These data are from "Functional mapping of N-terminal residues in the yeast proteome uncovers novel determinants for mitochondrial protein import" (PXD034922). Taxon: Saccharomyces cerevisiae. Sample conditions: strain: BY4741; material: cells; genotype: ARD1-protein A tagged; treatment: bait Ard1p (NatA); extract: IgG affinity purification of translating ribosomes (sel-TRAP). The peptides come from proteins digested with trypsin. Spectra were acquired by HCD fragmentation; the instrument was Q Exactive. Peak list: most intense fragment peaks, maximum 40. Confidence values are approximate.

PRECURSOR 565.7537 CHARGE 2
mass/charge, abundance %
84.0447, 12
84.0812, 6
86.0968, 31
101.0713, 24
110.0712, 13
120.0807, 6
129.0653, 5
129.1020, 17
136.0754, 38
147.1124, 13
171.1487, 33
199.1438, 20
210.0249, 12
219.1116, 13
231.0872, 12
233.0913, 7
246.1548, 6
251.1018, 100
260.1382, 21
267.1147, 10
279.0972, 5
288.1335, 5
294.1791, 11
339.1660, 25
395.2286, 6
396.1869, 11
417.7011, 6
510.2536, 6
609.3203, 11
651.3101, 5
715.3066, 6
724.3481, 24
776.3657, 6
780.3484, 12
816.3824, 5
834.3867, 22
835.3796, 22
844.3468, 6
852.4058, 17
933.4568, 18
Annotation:
84.0447	Imm-Q-NH3
84.0812	Imm-K-NH3
101.0713	Imm-Q
120.0807	Imm-F
129.1020	y1-H2O
136.0754	Imm-Y
147.1124	y1
251.1018	a2
279.0972	b2
294.1791	y2
395.2286	y3
417.7011	y7-H2O(2+)
510.2536	y4
609.3203	y5
724.3481	y6
834.3867	y7-H2O
835.3796	y7-NH3
852.4058	y7
Likeliest peptide: DYQDVDTFK (confidence 0.99)
PTMs: none
Monoisotopic mass: 1129.4928 Da
Share of listed intensity explained: 55%
Neutral mass: 1129.493 Da
Stretches of unproven order: D1-Y2